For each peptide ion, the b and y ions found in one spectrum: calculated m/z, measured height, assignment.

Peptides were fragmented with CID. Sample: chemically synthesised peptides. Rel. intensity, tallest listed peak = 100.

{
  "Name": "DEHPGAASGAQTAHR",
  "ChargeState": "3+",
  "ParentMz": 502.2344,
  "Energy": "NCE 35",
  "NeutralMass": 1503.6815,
  "mz": [175.1190, 242.6350, 306.6642, 312.1779, 342.1828, 370.6935, 382.1357, 383.2150, 411.6725, 414.2096, 447.1910, 449.7281, 479.1885, 484.2627, 485.2467, 511.2203, 513.7574, 562.2838, 597.2627, 607.2471, 612.3212, 630.8132, 665.7922, 678.2842, 683.3583, 740.3798, 765.3162, 822.3376, 827.4119, 893.3748],
  "intensity": [2, 1, 1, 4, 1, 3, 13, 11, 2, 1, 4, 18, 5, 12, 4, 2, 5, 100, 3, 2, 10, 7, 2, 3, 2, 2, 2, 5, 2, 3],
  "annotation": ["y1", "y4++", "y5++", "y2", "y6++", "y7++", "b3", "y3", "b9++", "y8++", "b10++", "y9++", "b4", "y4", "y10++", "b11++", "y11++", "y12++", "b13++", "b6", "y5", "y13++", "b14++", "b7", "y6", "y7", "b8", "b9", "y8", "b10"]
}

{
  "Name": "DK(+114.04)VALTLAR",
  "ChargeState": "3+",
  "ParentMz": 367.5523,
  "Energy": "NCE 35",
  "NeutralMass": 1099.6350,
  "mz": [175.1190, 180.1237, 229.1239, 230.6475, 246.1561, 264.6425, 287.1896, 321.1845, 322.7081, 358.1721, 359.2401, 371.7083, 428.2504, 457.2405, 460.2878, 463.7689, 493.3113, 528.2776, 573.3719, 641.3617, 644.4090, 742.4094, 743.4774],
  "intensity": [5, 13, 6, 59, 70, 30, 27, 87, 20, 42, 100, 3, 38, 34, 96, 6, 8, 32, 30, 27, 6, 12, 4],
  "annotation": ["y1", "y3++", "b3++", "y4++", "y2", "b4++", "y5++", "b5++", "y6++", "b2", "y3", "b6++", "b7++", "b3", "y4", "b8++", "y8++", "b4", "y5", "b5", "y6", "b6", "y7"]
}

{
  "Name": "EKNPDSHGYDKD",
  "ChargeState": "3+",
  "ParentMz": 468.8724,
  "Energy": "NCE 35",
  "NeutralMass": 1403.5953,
  "mz": [372.1878, 411.1748, 433.1936, 517.2147, 574.2361, 584.2675, 597.2515, 636.2862],
  "intensity": [4, 100, 7, 41, 67, 22, 11, 7],
  "annotation": ["b3", "y7++", "b8++", "y9++", "y10++", "b5", "y5", "b11++"]
}

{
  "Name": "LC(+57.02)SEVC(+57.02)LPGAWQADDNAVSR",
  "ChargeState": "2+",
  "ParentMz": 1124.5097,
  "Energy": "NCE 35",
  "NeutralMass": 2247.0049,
  "mz": [432.2565, 490.1966, 546.2994, 589.2650, 661.3264, 749.2957, 750.3655, 776.3533, 847.3904, 862.3798, 879.9150, 959.4325, 975.4490, 987.9523, 1016.4540, 1067.9677, 1087.4911, 1161.5283, 1232.5654, 1273.5704, 1289.5869, 1386.6396, 1401.6290, 1472.6661, 1499.7238, 1587.6930, 1659.7544, 1702.7200, 1758.8228, 1986.8684],
  "intensity": [2, 2, 5, 3, 5, 4, 3, 5, 9, 22, 2, 4, 11, 5, 3, 1, 11, 16, 3, 7, 5, 100, 4, 3, 13, 2, 11, 2, 3, 3],
  "annotation": ["y4", "b4", "y5", "b5", "y6", "b6", "y14++", "y7", "y8", "b7", "y16++", "b8", "y9", "y18++", "b9", "y19++", "b10", "y10", "y11", "b11", "y12", "y13", "b12", "b13", "y14", "b14", "y15", "b15", "y16", "b18"]
}

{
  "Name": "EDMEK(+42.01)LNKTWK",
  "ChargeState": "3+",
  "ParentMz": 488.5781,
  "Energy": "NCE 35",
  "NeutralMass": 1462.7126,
  "mz": [147.1128, 217.6235, 245.0768, 281.6710, 333.1921, 338.6925, 376.1173, 394.6784, 395.2345, 434.2398, 451.6998, 480.2873, 505.1599, 544.8086, 610.3288, 659.3108, 667.8423, 675.2654, 676.3777, 788.3495],
  "intensity": [2, 1, 1, 22, 4, 48, 1, 7, 74, 38, 1, 88, 1, 100, 30, 4, 5, 6, 4, 1],
  "annotation": ["y1", "y3++", "b2", "y4++", "y2", "y5++", "b3", "b6++", "y6++", "y3", "b7++", "y7++", "b4", "y8++", "y9++", "b10++", "y10++", "b5", "y5", "b6"]
}

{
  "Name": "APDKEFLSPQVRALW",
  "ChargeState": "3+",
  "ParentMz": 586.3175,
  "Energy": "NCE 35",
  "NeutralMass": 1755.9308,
  "mz": [205.0972, 318.1812, 386.7269, 401.2107, 412.2191, 435.2532, 444.7267, 478.7693, 493.2531, 545.3195, 557.2824, 606.8166, 644.3879, 684.8671, 688.3301, 720.3857, 772.4464, 776.9277, 794.9277, 801.4141, 843.4541, 869.4992, 888.4462, 956.5312],
  "intensity": [7, 1, 3, 3, 1, 66, 6, 12, 2, 4, 5, 2, 8, 3, 2, 10, 4, 100, 4, 10, 1, 16, 32, 3],
  "annotation": ["y1", "y2", "y6++", "b7++", "b4", "y7++", "b8++", "y8++", "b9++", "y4", "b10++", "b11++", "y5", "b12++", "b6", "b13++", "y6", "b14++", "y13++", "b7", "y14++", "y7", "b8", "y8"]
}

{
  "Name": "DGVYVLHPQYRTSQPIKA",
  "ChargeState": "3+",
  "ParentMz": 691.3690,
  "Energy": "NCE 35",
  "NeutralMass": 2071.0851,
  "mz": [218.1499, 272.1241, 428.2867, 435.1874, 505.2587, 532.2984, 534.2559, 586.7904, 596.3276, 643.3774, 644.8541, 647.3399, 664.8409, 713.3835, 715.3647, 744.4250, 758.8808, 769.9255, 784.3988, 819.4597, 822.9101, 871.4365, 900.9914, 927.9785, 950.5256, 992.0260, 1191.6481, 1288.7008],
  "intensity": [2, 11, 3, 7, 1, 2, 9, 1, 2, 1, 56, 27, 5, 55, 2, 1, 2, 70, 15, 54, 18, 6, 100, 69, 3, 2, 1, 3],
  "annotation": ["y2", "b3", "y4", "b4", "b9++", "y9++", "b5", "b10++", "y10++", "y6", "y11++", "b6", "b11++", "y12++", "b12++", "y7", "b13++", "y13++", "b7", "y14++", "b14++", "b15++", "y15++", "b16++", "y16++", "b17++", "y10", "y11"]
}